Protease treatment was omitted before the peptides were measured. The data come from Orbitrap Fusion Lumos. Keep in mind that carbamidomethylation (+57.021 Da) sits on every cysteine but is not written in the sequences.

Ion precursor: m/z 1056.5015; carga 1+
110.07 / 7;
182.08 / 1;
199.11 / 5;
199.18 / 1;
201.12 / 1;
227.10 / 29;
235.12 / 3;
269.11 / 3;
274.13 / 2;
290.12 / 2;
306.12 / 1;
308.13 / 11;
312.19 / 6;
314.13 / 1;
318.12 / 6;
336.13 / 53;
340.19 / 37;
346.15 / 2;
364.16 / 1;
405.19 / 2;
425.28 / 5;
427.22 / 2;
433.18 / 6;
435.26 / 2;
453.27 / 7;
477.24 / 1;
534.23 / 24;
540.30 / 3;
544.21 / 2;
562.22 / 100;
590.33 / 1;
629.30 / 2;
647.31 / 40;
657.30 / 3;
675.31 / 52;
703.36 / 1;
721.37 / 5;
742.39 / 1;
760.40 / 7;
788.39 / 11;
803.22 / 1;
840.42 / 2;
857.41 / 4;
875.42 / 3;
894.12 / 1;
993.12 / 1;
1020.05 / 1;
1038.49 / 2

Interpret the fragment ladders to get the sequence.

Taking the precursor at m/z 1056.5015 with its charge of 1+, we get a neutral mass of 1055.494 Da.

y ions: C-terminus first, starting mass water plus a proton (19.018):
y1 182.08: +163.06 = Y
y2 269.11: +87.03 = S
y 721.37: +452.26 = a gap of unknown composition
From the last y ion up to MH+: 335.13 = a gap of unknown composition

From a start of one proton (1.007), the b ions read from the N-terminal end:
b 336.13: +335.12 = a gap of unknown composition
b 433.18: +97.05 = P
b 562.22: +129.04 = E
b 675.31: +113.09 = L/I
b 788.39: +113.08 = L/I
b 875.42: +87.03 = S
Step from the last b ion to MH+ less water: 163.07 = Y

These steps get as far as [gap 335.12]PELLSY, leaving the gaps open. I and L are not distinguished.

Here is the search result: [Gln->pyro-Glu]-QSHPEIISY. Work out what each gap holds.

335.12 = [Gln->pyro-Glu]-QSH (calculated 335.123)
Total: 1055.492 Da calculated, 1055.494 Da from the precursor.

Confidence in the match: confident
Marked peaks:
- 562.22: b5
- 336.13: b3
- 675.31: b6
- 647.31: a6
- 340.19: int(PEI)
- 227.10: int(PE)
- 534.23: a5
- 308.13: a3
- 788.39: b7
- 110.07: H immonium
- 760.40: a7
- 453.27: int(PEII)
- 433.18: b4
- 721.37: y6
- 199.11: int(PE-CO)
- 857.41: b8-H2O
- 235.12: int(HP)
- 540.30: int(PEIIS)
- 657.30: b6-H2O
- 875.42: b8
- 269.11: y2
- 544.21: b5-H2O
- 840.42: y7-H2O
- 346.15: int(HPE-H2O)
- 405.19: a4
- 1038.49: p-H2O
- 201.12: int(IS)
- 364.16: int(HPE)
- 703.36: y6-H2O
- 477.24: int(HPEI)
- 182.08: y1